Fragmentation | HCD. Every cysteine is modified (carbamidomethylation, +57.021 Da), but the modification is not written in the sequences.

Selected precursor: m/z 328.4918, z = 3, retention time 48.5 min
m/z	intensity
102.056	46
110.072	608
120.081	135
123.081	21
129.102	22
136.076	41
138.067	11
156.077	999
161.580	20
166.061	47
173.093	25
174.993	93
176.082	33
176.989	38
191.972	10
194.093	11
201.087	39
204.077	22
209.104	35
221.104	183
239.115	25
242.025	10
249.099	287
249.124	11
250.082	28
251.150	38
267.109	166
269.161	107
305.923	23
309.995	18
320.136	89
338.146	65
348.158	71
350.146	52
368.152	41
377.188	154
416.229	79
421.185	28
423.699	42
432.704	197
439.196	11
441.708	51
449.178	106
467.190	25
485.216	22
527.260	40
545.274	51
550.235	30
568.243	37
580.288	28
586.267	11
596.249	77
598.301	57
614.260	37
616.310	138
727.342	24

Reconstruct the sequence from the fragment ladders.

The precursor at m/z 328.4918, charge 3+, has a neutral mass of 982.454 Da.

Starting from water plus a proton (19.018), the y series reads from the C-terminus:
y1 156.077: +137.059 = H
y2 269.161: +113.084 = L/I
y3 416.229: +147.068 = F
y4 545.274: +129.045 = E
y5 616.310: +71.036 = A
Subtract the last y ion from the whole peptide (MH+): 367.15 = a gap (residues unknown)

The b ladder begins at 1.007 (a proton) and is read from the N-terminus:
b(n) 368.152: +367.145 = a gap (residues unknown)
b(n) 439.196: +71.044 = A
b(n) 568.243: +129.047 = E
Mass difference, last b ion to MH+ minus H2O: 397.21 = a gap (residues unknown)

Together the steps give [gap 367.145]AEFLH, with each open stretch written as its mass. I and L are not distinguished.

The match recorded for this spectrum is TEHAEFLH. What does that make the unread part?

- TEH: calculated 367.149, observed 367.145
The whole peptide comes to 982.451 Da, against 982.454 measured.

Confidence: 99%
Interpreted peaks:
102.056: imm(E)
110.072: imm(H)
120.081: imm(F)
138.067: y_1-H2O
156.077: y_1
173.093: internal AE-CO
201.087: internal AE
209.104: internal HA
239.115: internal EH-CO
249.099: internal EH-H2O
251.150: y_2-H2O
267.109: internal EH
269.161: y_2
320.136: internal EHA-H2O
338.146: internal EHA
348.158: internal AEF
350.146: b_3-H2O
368.152: b_3
377.188: y_6++
416.229: y_3
421.185: b_4-H2O
432.704: y_7-H2O++
439.196: b_4
441.708: y_7++
467.190: internal EHAE
485.216: internal HAEF
527.260: y_4-H2O
545.274: y_4
550.235: b_5-H2O
568.243: b_5
598.301: y_5-H2O
616.310: y_5